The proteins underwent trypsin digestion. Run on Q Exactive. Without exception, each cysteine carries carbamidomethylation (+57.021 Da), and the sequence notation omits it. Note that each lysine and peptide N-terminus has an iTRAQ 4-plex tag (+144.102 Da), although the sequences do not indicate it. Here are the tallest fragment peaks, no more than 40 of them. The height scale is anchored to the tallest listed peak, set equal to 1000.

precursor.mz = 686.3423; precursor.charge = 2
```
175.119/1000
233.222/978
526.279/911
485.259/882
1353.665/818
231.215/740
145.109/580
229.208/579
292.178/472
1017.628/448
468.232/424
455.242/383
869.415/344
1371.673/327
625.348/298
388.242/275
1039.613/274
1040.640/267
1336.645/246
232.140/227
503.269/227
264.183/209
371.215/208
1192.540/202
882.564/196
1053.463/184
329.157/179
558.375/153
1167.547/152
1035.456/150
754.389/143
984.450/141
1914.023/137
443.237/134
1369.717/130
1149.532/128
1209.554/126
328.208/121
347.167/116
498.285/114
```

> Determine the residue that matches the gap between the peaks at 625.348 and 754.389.
With a residue mass of 129.043, glutamate (E) matches the gap of 129.041.

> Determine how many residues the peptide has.
Peptide length = 10 residues.

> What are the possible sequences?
{"FYAVEDN[Deamidated]GRR": 0.99}

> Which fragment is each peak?
145.109 intact tag, 175.119 y1, 264.183 a1, 292.178 b1, 329.157 N[Deamidated]GR internal, 371.215 y3-NH3, 388.242 y3, 455.242 b2, 485.259 y4-H2O, 498.285 a3, 503.269 y4, 526.279 b3, 625.348 b4, 754.389 b5, 869.415 b6, 984.450 b7, 1371.673 precursor

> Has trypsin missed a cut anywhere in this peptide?
1 in total, after R9.

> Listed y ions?
y1, y3 and y4.